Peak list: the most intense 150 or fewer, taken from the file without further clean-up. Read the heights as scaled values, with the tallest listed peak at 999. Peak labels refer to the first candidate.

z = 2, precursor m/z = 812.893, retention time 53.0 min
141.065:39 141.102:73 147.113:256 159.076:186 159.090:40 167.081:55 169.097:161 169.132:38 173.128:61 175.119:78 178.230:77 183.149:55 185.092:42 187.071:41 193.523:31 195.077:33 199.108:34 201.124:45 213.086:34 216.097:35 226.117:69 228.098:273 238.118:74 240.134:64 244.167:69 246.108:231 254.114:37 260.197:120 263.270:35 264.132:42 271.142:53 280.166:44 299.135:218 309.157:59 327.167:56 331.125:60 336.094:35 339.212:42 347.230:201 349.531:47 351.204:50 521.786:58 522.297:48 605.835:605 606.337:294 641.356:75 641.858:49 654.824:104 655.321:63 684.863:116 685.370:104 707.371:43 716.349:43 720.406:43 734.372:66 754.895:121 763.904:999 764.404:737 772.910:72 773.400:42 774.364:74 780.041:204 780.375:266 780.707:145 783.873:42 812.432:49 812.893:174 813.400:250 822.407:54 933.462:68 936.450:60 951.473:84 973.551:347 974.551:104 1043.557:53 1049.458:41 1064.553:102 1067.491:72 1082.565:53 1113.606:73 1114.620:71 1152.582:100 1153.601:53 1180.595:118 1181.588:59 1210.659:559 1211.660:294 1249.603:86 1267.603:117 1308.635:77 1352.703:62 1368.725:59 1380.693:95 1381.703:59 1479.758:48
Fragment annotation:
147.113,y1 +K
260.197,y2 +L
347.230,y3 +S
973.551,y8
1308.635,y11 +PAS(+79.97)
654.824,y11^2
159.076,b2 +SA
246.108,b3 +S
521.786,y9-H3PO4^2
1113.606,y10-H3PO4
1210.659,y11-H3PO4
605.835,y11-H3PO4^2
641.356,y12-H3PO4^2
1368.725,y13-H3PO4
684.863,y13-H3PO4^2
141.065,b2-H2O
228.098,b3-H2O
299.135,b4-H2O
936.450,b10-H3PO4
1067.491,b11-H3PO4
1267.603,b13-H3PO4
1380.693,b14-H3PO4
763.904,prec-H3PO4^2
812.893,prec^2
141.102,internal AP-CO
169.097,internal AP
173.128,internal IS-CO
201.124,internal IS
240.134,internal APA
327.167,internal ASAP
336.094,internal PAS(+79.97)
606.337,y11-H3PO4^2 13C
641.858,y12-H3PO4^2 13C
655.321,y11^2 13C
685.370,y13-H3PO4^2 13C
764.404,prec-H3PO4^2 13C
813.400,prec^2 13C
974.551,y8 13C
1211.660,y11-H3PO4 13C
1381.703,b14-H3PO4 13C
Best hit: SASAPAS(+79.97)PREMISLK
Estimated confidence: 99%
Runners-up: n/a
Molecular formula: C65H114N19O25PS; Calculated monoisotopic mass: 1623.7692 Da; Share of listed intensity explained: 68%; Cleavages seen: 7 of 14; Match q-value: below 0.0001; From protein: Catenin delta-2 (Ctnnd2, O35927); Residues: 1092-1106; Organism: Mus musculus; Residues whose order the peaks leave open: S1-A2, P5-S7, P8-I12

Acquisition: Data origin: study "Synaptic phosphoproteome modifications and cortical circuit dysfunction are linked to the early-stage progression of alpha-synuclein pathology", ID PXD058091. Organism of origin: Mus musculus. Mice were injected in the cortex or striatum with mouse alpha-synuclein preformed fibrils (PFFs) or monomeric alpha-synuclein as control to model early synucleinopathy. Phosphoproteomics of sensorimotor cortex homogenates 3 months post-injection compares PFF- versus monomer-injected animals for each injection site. Sample details: strain: C57; material: sensorimotor cortex homogenate; treatment: alpha-synuclein preformed fibrils; time: 3 months post-injection; extract: phosphopeptide enrichment (PolyMAC). Proteolytic enzyme: trypsin. Tandem mass spectra were obtained on Orbitrap Fusion Lumos by means of HCD fragmentation.